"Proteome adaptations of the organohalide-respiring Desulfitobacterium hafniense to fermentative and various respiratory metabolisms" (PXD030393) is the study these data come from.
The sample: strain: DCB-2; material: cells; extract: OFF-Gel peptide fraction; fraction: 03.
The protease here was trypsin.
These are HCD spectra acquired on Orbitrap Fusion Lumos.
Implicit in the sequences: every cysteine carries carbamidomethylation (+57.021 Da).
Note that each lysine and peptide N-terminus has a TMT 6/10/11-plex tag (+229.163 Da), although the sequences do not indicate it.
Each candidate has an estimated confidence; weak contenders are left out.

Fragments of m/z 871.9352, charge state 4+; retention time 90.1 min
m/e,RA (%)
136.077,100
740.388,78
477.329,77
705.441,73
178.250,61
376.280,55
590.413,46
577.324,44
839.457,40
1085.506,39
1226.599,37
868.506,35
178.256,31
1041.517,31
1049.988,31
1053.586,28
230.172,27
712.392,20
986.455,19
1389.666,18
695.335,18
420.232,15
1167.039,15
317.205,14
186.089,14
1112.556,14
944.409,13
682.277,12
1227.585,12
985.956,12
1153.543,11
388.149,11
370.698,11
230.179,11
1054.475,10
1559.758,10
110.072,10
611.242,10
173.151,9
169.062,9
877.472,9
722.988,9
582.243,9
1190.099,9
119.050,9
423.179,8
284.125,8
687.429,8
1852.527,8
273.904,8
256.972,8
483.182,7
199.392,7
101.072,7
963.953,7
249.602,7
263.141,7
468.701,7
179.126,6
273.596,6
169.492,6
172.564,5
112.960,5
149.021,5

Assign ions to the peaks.
mz,ion
376.280,y1 +K
477.329,y2 +T
590.413,y3 +L
705.441,y4 +D
868.506,y5 +Y
1053.586,y7 +GQ
317.205,b1 +S
577.324,b3 +PY
740.388,b4 +Y
839.457,b5 +V
1041.517,b7 +SD
1112.556,b8 +A
1226.599,b9 +N
1389.666,b10 +Y
1559.758,b12 +VA
985.956,b15++ +CHN
1049.988,b16++ +Q
1085.506,b17++ +A
1167.039,b18++ +Y
687.429,y4-H2O
712.392,a4
186.089,int(AN)
263.141,int(YV)
388.149,int(SDAN)
483.182,int(ACHN)
101.072,imm. Q
110.072,imm. H
136.077,imm. Y
230.172,intact tag
986.455,b15++ isotope

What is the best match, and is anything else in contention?
1. SPYYVSDANYVACHNQAYVGQYDLTK - 99%

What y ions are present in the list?
y1, y2, y3, y4, y5 and y7.

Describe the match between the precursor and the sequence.
Calculation gives m/z 871.9276, hence an error of +8.8 ppm.

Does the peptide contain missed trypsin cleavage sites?
Count: 0.